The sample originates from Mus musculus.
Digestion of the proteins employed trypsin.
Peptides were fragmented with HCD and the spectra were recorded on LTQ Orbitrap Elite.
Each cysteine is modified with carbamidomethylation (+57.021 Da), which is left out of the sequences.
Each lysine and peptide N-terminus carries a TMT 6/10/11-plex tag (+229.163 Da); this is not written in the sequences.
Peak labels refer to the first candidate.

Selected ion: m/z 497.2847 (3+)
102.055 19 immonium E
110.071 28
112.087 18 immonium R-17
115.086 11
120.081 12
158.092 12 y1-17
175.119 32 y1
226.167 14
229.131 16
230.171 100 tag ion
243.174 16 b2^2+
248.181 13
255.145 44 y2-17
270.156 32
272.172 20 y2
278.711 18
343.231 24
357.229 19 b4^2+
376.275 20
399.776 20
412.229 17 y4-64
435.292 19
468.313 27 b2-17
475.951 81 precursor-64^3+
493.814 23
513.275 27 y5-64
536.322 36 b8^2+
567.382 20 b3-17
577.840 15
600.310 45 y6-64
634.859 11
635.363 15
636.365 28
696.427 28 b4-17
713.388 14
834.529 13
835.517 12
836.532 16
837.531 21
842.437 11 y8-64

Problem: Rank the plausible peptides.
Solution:
* VRVELSTGM[+15.9949]PR (prob. 99%)

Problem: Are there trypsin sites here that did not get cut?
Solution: Number missed: 1, directly after R2.

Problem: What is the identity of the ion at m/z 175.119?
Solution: Peak at m/z 175.119, assigned y1: the last residue (R), charge 1+.

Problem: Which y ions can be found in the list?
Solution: y1 and y2.